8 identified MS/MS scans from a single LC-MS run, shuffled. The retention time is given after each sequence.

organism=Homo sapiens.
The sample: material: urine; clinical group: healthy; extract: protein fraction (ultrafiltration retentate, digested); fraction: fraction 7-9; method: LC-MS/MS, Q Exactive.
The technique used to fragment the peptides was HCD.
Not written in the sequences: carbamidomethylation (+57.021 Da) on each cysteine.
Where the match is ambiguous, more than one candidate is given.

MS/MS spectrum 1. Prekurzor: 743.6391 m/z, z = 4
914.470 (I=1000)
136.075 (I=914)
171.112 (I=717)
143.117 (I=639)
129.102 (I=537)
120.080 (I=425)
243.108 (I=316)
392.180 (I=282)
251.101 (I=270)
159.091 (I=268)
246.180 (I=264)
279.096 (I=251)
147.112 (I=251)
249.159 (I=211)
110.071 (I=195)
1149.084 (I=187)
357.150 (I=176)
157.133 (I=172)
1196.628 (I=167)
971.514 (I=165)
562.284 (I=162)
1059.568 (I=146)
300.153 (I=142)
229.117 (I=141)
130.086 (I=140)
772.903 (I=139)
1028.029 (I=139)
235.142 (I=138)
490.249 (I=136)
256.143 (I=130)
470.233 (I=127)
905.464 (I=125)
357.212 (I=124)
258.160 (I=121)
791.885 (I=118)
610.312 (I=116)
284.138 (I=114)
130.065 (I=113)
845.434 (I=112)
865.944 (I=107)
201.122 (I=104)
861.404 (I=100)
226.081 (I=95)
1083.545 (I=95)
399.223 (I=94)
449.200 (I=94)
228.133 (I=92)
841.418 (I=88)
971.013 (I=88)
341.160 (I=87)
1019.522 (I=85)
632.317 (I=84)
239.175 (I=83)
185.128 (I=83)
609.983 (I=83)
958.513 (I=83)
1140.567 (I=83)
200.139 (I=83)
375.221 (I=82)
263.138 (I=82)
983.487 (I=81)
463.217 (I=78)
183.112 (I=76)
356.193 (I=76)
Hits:
1. VAIDYINQNLPWGYKHTLNQIDEVK	near certain, 99%
Marked peaks:
H immonium: 110.07
y1-H2O+: 129.10
y1-NH3+: 130.09
Y immonium: 136.08
a2+: 143.12
y1+: 147.11
internal AI-CO: 157.13
W immonium: 159.09
b2+: 171.11
internal AI: 185.13
internal IN-CO: 200.14
internal ID-CO: 201.12
internal IN: 228.13
internal ID: 229.12
internal NQ: 243.11
y2+: 246.18
internal DY-CO: 251.10
internal PW-CO: 256.14
internal DY: 279.10
internal PW: 284.14
internal AID: 300.15
internal PWG: 341.16
internal INQ: 356.19
internal NQN: 357.15
y3-H2O+: 357.21
y3+: 375.22
internal IDY: 392.18
b4+: 399.22
internal AIDY: 463.22
internal INQN: 470.23
y4+: 490.25
b5+: 562.28
y15+++: 609.98
y15+++ 13C: 610.31
internal PWGYK: 632.32
y13++: 772.90
y7+: 845.43
y14++: 865.94
y15-H2O++: 905.46
y15++: 914.47
y8+: 958.51
y16++: 971.01
y16++ 13C: 971.51
y17-NH3++: 1019.52
y17++: 1028.03
y9+: 1059.57
y18-NH3++: 1083.55
y19-NH3++: 1140.57
y19++: 1149.08
y10+: 1196.63
RT: 39.0 min

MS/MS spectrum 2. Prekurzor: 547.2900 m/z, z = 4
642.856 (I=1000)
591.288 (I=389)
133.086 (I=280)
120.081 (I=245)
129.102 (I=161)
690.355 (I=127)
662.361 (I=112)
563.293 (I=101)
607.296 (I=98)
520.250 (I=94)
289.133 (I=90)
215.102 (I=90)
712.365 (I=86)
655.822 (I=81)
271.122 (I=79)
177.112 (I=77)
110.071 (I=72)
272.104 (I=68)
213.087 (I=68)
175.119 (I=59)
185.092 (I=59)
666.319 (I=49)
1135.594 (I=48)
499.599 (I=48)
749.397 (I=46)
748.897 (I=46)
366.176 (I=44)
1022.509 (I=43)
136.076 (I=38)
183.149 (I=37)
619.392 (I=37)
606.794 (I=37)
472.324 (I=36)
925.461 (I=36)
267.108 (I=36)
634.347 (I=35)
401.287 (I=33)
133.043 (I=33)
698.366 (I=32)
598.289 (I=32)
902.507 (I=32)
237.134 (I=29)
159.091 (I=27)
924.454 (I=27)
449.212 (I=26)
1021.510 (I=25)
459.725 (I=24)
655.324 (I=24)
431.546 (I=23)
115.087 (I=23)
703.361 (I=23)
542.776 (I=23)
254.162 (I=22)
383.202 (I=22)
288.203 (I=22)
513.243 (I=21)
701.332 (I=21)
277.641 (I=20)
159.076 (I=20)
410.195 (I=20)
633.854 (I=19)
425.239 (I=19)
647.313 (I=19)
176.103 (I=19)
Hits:
1. RYEAAVPDPREPGEFALLR	near certain, 99%
Marked peaks:
F immonium: 120.08
Y immonium: 136.08
y1+: 175.12
internal PD-CO: 185.09
internal PD: 213.09
internal PR: 254.16
y2+: 288.20
internal PRE: 383.20
y3+: 401.29
b3+: 449.21
y4+: 472.32
y13+++: 499.60
b4+: 520.25
a5+: 563.29
b5+: 591.29
y5+: 619.39
y11-H2O++: 633.85
y11-NH3++: 634.35
y11++: 642.86
a6+: 662.36
internal PREPGE: 666.32
b6+: 690.36
y13++: 748.90
y13++ 13C: 749.40
y8+: 902.51
RT: 34.3 min

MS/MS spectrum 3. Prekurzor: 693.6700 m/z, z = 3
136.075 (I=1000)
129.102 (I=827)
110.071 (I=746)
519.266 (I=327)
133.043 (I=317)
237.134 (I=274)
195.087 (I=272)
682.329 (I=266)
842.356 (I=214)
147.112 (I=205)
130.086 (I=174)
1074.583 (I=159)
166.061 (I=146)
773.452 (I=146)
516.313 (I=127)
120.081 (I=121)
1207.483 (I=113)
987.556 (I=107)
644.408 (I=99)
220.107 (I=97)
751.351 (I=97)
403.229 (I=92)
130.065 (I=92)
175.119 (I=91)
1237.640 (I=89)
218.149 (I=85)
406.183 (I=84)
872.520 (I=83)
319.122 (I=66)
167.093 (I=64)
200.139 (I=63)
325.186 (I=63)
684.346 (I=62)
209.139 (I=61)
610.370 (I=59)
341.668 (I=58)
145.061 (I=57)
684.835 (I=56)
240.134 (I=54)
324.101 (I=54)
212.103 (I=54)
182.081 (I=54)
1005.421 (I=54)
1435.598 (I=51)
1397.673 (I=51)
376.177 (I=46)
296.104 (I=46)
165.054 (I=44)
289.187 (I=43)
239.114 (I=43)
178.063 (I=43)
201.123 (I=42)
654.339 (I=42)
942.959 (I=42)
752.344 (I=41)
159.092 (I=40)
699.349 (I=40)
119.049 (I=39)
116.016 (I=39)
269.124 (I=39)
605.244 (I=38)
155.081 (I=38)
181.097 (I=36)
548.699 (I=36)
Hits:
1. HGPNLYCYSDVEKLNAAK	near certain, 99%
Marked peaks:
H immonium: 110.07
y1-H2O+: 129.10
y1-NH3+: 130.09
C(cam) immonium: 133.04
Y immonium: 136.08
y1+: 147.11
internal GP: 155.08
a2+: 167.09
b2+: 195.09
y2-H2O+: 200.14
y2-NH3+: 201.12
internal PN: 212.10
y2+: 218.15
internal GPN: 269.12
y3+: 289.19
internal YC-CO: 296.10
internal YC: 324.10
internal PNL: 325.19
b6++: 341.67
y4+: 403.23
b4+: 406.18
y5+: 516.31
b5+: 519.27
y6+: 644.41
a6+: 654.34
b6+: 682.33
y7+: 773.45
b7+: 842.36
y8+: 872.52
y16++: 942.96
b8+: 1005.42
y10+: 1074.58
b10+: 1207.48
y11+: 1237.64
y12+: 1397.67
b12+: 1435.60
RT: 27.5 min

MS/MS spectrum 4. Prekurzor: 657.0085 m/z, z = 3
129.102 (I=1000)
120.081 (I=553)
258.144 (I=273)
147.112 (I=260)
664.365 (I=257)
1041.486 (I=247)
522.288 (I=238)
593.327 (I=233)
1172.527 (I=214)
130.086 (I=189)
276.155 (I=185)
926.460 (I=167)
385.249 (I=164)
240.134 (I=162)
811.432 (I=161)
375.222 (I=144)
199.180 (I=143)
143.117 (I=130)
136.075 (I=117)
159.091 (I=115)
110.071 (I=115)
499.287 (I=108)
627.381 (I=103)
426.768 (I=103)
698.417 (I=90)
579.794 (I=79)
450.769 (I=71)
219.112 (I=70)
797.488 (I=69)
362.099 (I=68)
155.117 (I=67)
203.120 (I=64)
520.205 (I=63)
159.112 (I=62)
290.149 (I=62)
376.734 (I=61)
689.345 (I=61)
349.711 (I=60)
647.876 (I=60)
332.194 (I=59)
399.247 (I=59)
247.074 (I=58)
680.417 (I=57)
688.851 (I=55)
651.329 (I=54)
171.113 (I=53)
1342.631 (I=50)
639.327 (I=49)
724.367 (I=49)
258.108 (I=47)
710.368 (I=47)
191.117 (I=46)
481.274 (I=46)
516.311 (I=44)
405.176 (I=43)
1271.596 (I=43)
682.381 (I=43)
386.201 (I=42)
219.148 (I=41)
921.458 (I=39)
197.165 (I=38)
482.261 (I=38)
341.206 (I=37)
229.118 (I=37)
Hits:
1. KEQLKAVMDDFAAFVEK	near certain, 99%
Marked peaks:
F immonium: 120.08
y1-H2O+: 129.10
y1-NH3+: 130.09
internal AV-CO: 143.12
y1+: 147.11
internal AV: 171.11
internal FA-CO: 191.12
internal FA: 219.11
internal VE: 229.12
b2-H2O+: 240.13
internal MD: 247.07
internal EQ: 258.11
b2+: 258.14
y2+: 276.16
internal FAA: 290.15
b6++: 349.71
internal MDD: 362.10
y3+: 375.22
b3+: 386.20
b7++: 399.25
internal DFAA: 405.18
b4-H2O+: 481.27
b4-NH3+: 482.26
b4+: 499.29
y4+: 522.29
b10++: 579.79
y5+: 593.33
b5+: 627.38
precursor-NH3+++: 651.33
y6+: 664.37
b12++: 688.85
b6+: 698.42
b13++: 724.37
b7+: 797.49
y7+: 811.43
y8+: 926.46
y9+: 1041.49
y10+: 1172.53
y11+: 1271.60
y12+: 1342.63
RT: 43.5 min

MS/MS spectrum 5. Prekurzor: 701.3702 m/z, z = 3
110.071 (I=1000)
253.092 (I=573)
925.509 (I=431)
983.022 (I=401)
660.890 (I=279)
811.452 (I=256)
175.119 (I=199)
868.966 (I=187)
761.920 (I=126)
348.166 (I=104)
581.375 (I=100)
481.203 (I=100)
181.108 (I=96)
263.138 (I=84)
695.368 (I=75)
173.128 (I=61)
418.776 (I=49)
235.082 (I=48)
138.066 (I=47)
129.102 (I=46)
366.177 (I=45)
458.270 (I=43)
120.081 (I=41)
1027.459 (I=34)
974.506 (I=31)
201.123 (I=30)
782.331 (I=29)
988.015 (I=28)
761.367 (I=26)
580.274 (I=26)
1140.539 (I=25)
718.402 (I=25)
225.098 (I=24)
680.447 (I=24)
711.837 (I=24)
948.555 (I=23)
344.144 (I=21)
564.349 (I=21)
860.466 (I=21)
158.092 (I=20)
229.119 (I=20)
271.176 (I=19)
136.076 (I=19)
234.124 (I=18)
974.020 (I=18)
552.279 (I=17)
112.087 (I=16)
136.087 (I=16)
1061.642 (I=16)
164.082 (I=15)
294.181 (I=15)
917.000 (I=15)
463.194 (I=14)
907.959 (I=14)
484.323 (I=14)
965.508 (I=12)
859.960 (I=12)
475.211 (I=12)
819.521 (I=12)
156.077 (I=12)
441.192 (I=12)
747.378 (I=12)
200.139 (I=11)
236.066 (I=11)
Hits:
1. HDLDVSDNQLERVPPVIR	near certain, 99%
Marked peaks:
H immonium: 110.07
R-NH3 immonium: 112.09
y1-NH3+: 158.09
y1+: 175.12
internal DL-CO: 201.12
a2+: 225.10
internal DL: 229.12
b2-H2O+: 235.08
b2+: 253.09
y2-NH3+: 271.18
internal VPP: 294.18
internal DLD: 344.14
b3-H2O+: 348.17
b3+: 366.18
y7++: 418.78
b4-H2O+: 463.19
b4+: 481.20
y4+: 484.32
a5+: 552.28
y5-NH3+: 564.35
b5+: 580.27
y5+: 581.38
y11++: 660.89
y6+: 680.45
precursor-H2O+++: 695.37
b12++: 711.84
y12++: 718.40
b13++: 761.37
y13++: 761.92
b7+: 782.33
y14++: 811.45
y7-NH3+: 819.52
y15-H2O++: 859.96
y15-H2O++ 13C: 860.47
y15++: 868.97
b16++: 907.96
y16-NH3++: 917.00
y16++: 925.51
y8-NH3+: 948.56
y17-H2O++: 974.02
y17-NH3++: 974.51
y17++: 983.02
y9-NH3+: 1061.64
RT: 30.0 min

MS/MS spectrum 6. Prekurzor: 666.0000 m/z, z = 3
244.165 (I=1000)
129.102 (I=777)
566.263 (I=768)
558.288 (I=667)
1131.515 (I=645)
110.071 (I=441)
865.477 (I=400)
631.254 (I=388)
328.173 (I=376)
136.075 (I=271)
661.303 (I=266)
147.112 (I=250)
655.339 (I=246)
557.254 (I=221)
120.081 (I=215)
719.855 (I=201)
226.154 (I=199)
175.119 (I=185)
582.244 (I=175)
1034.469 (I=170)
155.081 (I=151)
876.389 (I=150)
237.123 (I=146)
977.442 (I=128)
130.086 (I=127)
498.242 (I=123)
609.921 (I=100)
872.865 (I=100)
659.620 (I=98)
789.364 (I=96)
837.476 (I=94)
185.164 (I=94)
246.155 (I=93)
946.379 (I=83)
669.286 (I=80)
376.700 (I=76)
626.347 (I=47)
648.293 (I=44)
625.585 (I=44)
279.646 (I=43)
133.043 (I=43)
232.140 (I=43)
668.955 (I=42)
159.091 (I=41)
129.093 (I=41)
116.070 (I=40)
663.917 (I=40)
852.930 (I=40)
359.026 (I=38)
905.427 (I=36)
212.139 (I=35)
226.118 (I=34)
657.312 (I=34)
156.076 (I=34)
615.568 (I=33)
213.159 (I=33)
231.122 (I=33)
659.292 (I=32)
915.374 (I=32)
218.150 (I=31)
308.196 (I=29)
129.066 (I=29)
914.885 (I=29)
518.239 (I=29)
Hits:
1. KTGAEAPPLPGTSQYGHER	near certain, 99%
Marked peaks:
H immonium: 110.07
internal GA: 129.07
Y immonium: 136.08
internal PG: 155.08
y1+: 175.12
b2-H2O+: 212.14
b6++: 279.65
internal PPL: 308.20
b7++: 328.17
b8++: 376.70
y4+: 498.24
y10-H2O++: 557.25
b6+: 558.29
y10++: 566.26
b7+: 655.34
y5+: 661.30
y13++: 719.86
y6+: 789.36
a9+: 837.48
b9+: 865.48
y7+: 876.39
y8+: 977.44
y9+: 1034.47
y10+: 1131.52
RT: 20.7 min

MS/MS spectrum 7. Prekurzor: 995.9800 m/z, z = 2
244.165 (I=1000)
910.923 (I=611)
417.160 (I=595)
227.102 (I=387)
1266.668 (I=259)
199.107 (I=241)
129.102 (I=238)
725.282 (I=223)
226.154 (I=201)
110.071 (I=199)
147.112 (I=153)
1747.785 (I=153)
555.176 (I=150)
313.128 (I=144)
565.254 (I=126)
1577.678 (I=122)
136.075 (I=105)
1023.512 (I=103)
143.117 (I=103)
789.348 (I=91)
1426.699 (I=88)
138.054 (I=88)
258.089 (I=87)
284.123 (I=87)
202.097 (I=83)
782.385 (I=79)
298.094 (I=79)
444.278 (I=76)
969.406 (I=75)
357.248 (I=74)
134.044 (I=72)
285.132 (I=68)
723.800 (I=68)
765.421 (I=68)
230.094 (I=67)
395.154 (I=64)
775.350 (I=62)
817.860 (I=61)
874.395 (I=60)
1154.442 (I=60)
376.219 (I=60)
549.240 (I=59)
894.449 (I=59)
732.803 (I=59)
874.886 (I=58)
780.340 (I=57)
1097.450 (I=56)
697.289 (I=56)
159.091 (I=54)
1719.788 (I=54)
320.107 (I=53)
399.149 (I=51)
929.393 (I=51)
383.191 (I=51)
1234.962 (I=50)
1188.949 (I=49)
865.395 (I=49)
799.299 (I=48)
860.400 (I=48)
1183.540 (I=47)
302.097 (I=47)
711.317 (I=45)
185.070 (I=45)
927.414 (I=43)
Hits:
1. GLPCHCPFKEGTYSLPK	near certain, 99%
Marked peaks:
H immonium: 110.07
y1-H2O+: 129.10
Y immonium: 136.08
a2+: 143.12
y1+: 147.11
y2-H2O+: 226.15
internal PC-CO: 230.09
y2+: 244.17
internal PC: 258.09
internal CH: 298.09
y3+: 357.25
y4+: 444.28
internal PCHC: 555.18
b5+: 565.25
a6+: 697.29
b6+: 725.28
y13++: 782.39
internal PCHCPF: 799.30
b14++: 817.86
b15-H2O++: 865.40
b15++: 874.40
y8+: 894.45
y15++: 910.92
b8+: 969.41
y11+: 1266.67
y12+: 1426.70
a15+: 1719.79
b15+: 1747.79
RT: 27.1 min

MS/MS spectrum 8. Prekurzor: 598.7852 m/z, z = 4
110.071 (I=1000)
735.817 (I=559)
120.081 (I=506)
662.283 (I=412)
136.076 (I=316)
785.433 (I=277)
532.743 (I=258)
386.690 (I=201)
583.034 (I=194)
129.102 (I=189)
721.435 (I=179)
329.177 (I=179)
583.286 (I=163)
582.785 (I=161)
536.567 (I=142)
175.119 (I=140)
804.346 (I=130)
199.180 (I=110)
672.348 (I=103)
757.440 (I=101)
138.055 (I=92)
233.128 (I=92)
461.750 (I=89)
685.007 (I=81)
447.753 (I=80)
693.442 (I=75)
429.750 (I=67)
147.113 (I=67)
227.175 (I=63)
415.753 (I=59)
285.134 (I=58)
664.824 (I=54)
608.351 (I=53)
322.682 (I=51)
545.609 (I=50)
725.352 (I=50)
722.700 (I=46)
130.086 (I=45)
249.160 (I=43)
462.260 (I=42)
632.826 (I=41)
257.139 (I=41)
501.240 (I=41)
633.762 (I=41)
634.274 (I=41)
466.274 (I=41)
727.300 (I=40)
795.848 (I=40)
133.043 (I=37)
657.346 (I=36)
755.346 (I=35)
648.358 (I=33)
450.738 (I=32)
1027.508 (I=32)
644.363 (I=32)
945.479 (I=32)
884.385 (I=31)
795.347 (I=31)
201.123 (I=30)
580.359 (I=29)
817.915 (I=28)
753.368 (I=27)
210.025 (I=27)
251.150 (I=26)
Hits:
1. AM[Oxidation]SRPIIHFGSDYEDRYYR	near certain, 99%
Marked peaks:
H immonium: 110.07
F immonium: 120.08
Y immonium: 136.08
y1+: 175.12
internal II-CO: 199.18
internal II: 227.18
internal IH: 251.15
internal HF-CO: 257.14
internal HF: 285.13
y4++: 329.18
y5++: 386.69
b8++: 461.75
y3+: 501.24
y7++: 532.74
y12+++: 536.57
precursor-CH4SO++++: 582.79
precursor-CH4SO++++ 13C: 583.03
precursor-CH4SO++++ 13C2: 583.29
b6-CH4SO+: 608.35
y4+: 657.35
y10++: 662.28
b12++: 664.82
b6+: 672.35
b7-CH4SO+: 721.44
y17+++: 725.35
y11-NH3++: 727.30
y11++: 735.82
y5-NH3+: 755.35
a7+: 757.44
b7+: 785.43
y12-H2O++: 795.35
y12-H2O++ 13C: 795.85
y12++: 804.35
y6-NH3+: 884.39
RT: 27.5 min